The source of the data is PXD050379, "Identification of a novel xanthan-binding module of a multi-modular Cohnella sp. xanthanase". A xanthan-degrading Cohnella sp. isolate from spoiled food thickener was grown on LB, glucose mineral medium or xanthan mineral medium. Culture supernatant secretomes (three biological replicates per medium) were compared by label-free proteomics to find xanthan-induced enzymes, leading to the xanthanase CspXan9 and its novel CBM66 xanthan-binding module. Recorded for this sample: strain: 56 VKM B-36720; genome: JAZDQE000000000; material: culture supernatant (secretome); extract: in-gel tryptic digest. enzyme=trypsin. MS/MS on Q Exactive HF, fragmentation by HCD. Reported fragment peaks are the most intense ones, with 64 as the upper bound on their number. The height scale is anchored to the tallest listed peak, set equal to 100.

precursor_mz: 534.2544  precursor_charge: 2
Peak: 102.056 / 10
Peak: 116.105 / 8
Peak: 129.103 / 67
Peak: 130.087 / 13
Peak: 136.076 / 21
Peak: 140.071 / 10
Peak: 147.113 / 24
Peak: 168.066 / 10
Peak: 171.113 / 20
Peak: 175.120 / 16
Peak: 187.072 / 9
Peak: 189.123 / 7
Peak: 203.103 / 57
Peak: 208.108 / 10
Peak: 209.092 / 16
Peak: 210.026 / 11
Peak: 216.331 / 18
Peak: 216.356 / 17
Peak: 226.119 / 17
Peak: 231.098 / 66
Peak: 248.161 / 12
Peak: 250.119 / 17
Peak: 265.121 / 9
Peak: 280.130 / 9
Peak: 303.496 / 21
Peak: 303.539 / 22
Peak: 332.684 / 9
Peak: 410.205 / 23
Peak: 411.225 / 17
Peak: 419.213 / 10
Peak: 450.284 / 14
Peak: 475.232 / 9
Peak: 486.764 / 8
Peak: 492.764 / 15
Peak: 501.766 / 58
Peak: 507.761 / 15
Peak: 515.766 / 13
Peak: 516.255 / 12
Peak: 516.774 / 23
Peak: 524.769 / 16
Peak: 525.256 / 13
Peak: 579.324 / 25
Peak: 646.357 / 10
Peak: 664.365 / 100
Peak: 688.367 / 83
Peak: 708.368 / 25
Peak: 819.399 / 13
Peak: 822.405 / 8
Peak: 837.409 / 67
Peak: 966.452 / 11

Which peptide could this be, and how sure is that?
TEEEEFKR [0.99]

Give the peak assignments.
837.41 (y6); 231.10 (b2); 203.10 (a2); 708.37 (y5); 579.32 (y4); 410.21 (y6-H2O++); 175.12 (y1); 450.28 (y3); 819.40 (y6-H2O); 966.45 (y7); 102.06 (Imm-E); 419.21 (y6++)

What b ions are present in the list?
b2.

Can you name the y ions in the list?
y1, y3, y4, y5, y6 and y7.

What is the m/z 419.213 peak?
mz=419.213; ion=y6++; description=the last 6 residues (EEEFKR), charge 2+

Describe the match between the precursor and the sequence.
Expected m/z 534.2538; deviation +1.1 ppm.